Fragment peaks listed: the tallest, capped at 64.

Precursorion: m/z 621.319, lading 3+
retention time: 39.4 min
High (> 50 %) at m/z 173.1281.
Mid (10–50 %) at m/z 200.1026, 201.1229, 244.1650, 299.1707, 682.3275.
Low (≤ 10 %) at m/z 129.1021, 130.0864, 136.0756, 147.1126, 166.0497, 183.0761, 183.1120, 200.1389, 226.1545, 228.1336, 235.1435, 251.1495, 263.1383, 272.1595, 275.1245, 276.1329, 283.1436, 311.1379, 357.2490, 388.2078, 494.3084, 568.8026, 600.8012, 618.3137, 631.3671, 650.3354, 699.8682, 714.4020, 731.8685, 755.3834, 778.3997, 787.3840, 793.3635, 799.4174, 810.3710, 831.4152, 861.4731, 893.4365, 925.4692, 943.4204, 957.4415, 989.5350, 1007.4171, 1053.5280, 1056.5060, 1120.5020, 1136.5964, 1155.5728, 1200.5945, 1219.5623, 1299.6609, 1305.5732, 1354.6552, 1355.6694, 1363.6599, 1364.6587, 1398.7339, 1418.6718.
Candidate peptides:
* SIAQVYFQFM(ox)HHLPK (very high)
Formula: C88H128N22O21S | Monoisotopic mass: 1860.9345 Da | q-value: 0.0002
Explained peaks:
m/z 147.1126: y1
m/z 244.1650: y2
m/z 357.2490: y3
m/z 494.3084: y4
m/z 631.3671: y5
m/z 778.3997: y6
m/z 925.4692: y7
m/z 1053.5280: y8
m/z 1200.5945: y9
m/z 600.8012: y9²⁺
m/z 1363.6599: y10
m/z 682.3275: y10²⁺
m/z 731.8685: y11²⁺
m/z 831.4152: y13²⁺
m/z 201.1229: b2
m/z 272.1595: b3
m/z 129.1021: y1-H2O
m/z 130.0864: y1-NH3
m/z 226.1545: y2-H2O
m/z 714.4020: y6-CH4SO
m/z 861.4731: y7-CH4SO
m/z 989.5350: y8-CH4SO
m/z 1136.5964: y9-CH4SO
m/z 568.8026: y9-CH4SO²⁺
m/z 1299.6609: y10-CH4SO
m/z 650.3354: y10-CH4SO²⁺
m/z 1398.7339: y11-CH4SO
m/z 699.8682: y11-CH4SO²⁺
m/z 787.3840: y12-NH3²⁺
m/z 799.4174: y13-CH4SO²⁺
m/z 183.1120: b2-H2O
m/z 173.1281: a2
m/z 200.1026: int AQ
m/z 200.1389: int QV-CO
m/z 228.1336: int QV
m/z 235.1435: int VY-CO
m/z 251.1495: int HL
m/z 263.1383: int VY
m/z 275.1245: int HH
m/z 276.1329: int FQ
m/z 283.1436: int YF-CO
m/z 299.1707: int AQV
m/z 311.1379: int YF
m/z 388.2078: int HHL
m/z 136.0756: Imm-Y
m/z 1364.6587: y10 iso1

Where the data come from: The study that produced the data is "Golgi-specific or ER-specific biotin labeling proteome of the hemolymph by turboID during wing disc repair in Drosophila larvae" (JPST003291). The sample was prepared from Drosophila melanogaster. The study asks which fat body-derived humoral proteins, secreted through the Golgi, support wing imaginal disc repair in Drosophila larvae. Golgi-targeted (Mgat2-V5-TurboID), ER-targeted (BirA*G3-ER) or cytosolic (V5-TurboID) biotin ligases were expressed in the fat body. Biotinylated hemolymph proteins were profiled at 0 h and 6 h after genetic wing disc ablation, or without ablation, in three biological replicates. The protease here was trypsin. The measurements used Q Exactive as the mass spectrometer and HCD for fragmentation.